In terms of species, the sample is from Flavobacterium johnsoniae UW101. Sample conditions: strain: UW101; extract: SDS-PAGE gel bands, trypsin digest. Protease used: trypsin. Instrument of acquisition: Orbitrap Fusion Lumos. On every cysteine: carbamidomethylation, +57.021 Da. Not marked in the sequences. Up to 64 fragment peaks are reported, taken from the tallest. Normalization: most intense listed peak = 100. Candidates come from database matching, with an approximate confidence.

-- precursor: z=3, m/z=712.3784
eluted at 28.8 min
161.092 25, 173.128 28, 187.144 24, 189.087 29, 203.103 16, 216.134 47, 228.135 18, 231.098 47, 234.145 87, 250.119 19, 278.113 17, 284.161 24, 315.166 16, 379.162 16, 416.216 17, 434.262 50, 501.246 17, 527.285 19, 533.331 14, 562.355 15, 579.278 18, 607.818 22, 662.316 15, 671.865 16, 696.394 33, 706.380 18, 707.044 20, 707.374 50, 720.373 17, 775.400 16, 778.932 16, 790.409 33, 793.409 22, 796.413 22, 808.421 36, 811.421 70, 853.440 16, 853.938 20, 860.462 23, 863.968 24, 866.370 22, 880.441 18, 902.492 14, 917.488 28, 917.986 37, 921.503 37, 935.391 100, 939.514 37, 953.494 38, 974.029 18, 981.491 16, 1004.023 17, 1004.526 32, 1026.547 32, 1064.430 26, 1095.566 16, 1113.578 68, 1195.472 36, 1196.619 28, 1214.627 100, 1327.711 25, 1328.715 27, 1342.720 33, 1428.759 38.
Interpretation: TSLNYTITSSKDYVSLSKK (85%)
Formula: C94H155N23O33
Precursor error: -1.1 ppm
Cleavages seen: 8 of 18
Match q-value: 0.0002
From protein: Hypothetical lipoprotein (Fjoh_1393, A5FK44)
Residues: 59-77
Stretches of unproven order: T1-S2, T6-I7, T8-S9, S10-K11, D12-V14, S15-K19
Labelled peaks: y5 at 562.355, y8 at 939.514, y12 at 1342.720, y12^2 at 671.865, y14^2 at 778.932, y15^2 at 860.462, y16^2 at 917.488, y17^2 at 974.029, b2 at 189.087, b4 at 416.216, b5 at 579.278, b7 at 793.409, b9 at 981.491, b11 at 1196.619, y8-H2O at 921.503, b3-H2O at 284.161, b6-H2O at 662.316, b7-H2O at 775.400, a2 at 161.092, a9 at 953.494, prec-H2O^3 at 706.380, int. SLN at 315.166, int. NYT at 379.162, y16^2+i at 917.986